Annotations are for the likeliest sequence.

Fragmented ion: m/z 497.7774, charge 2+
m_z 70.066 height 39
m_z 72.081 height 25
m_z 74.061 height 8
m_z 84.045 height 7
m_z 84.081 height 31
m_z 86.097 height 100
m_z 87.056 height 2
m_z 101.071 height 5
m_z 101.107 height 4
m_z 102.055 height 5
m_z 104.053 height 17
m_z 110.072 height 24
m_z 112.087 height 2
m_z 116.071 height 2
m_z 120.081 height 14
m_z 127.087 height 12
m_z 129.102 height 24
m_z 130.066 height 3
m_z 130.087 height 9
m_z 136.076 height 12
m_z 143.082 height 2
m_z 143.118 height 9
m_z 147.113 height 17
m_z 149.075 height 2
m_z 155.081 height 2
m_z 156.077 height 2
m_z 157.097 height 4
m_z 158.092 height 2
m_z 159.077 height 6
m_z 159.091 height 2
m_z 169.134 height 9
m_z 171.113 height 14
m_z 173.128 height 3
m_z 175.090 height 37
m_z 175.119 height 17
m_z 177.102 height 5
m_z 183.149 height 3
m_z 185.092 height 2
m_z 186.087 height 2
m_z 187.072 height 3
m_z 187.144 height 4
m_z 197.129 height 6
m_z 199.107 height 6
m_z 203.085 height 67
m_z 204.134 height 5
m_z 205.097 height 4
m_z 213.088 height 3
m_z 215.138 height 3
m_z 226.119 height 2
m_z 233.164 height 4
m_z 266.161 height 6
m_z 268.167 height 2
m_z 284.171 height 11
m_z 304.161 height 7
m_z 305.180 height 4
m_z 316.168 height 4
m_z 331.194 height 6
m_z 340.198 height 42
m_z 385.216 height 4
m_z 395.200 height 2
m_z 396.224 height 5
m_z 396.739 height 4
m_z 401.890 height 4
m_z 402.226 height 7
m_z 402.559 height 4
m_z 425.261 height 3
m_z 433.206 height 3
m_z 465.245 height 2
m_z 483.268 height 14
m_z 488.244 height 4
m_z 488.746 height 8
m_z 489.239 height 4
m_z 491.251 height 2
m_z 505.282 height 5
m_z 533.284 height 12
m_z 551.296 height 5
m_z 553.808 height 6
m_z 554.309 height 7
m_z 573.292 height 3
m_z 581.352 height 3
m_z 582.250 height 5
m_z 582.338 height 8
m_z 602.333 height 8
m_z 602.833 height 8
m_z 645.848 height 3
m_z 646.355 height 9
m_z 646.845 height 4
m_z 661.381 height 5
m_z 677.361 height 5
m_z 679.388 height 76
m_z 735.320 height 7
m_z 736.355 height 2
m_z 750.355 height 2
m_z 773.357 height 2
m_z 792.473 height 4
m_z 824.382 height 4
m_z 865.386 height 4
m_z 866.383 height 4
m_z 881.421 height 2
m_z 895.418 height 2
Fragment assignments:
m/z 147.113: y1 +K
m/z 284.171: y2 +H
m/z 483.268: y4 +AQ
m/z 582.338: y5 +V
m/z 679.388: y6 +P
m/z 340.198: y6^2
m/z 792.473: y7 +I
m/z 396.739: y7^2
m/z 203.085: b2 +AM
m/z 316.168: b3 +I
m/z 129.102: y1-H2O
m/z 130.087: y1-NH3
m/z 266.161: y2-H2O
m/z 395.200: y3-NH3
m/z 175.090: a2
m/z 143.118: VA-CO internal
m/z 169.134: PV-CO internal
m/z 171.113: VA internal
m/z 197.129: PV internal
m/z 268.167: PVA internal
m/z 396.224: PVAQ internal
m/z 533.284: PVAQH internal
m/z 70.066: immonium P
m/z 72.081: immonium V
m/z 84.045: immonium Q-NH3
m/z 84.081: immonium K-NH3
m/z 86.097: immonium L/I
m/z 101.071: immonium Q
m/z 101.107: immonium K
m/z 104.053: immonium M
m/z 110.072: immonium H
Proposed sequence: AMIPVAQHK (0.99)
Modified residues: none
Theoretical neutral mass: 993.5430 Da
Precursor error: -2.7 ppm
Order taken from the database: A1-M2, A6-Q7

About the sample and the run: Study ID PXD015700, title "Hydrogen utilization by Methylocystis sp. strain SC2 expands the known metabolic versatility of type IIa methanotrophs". Sample from Methylocystis hydrogenophila. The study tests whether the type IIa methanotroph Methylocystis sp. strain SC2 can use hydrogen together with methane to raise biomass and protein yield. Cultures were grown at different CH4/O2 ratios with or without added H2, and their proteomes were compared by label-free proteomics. Experimental condition: strain: SC2; material: cells. The sample was digested using trypsin. The mass spectrometer used for acquisition was Q Exactive.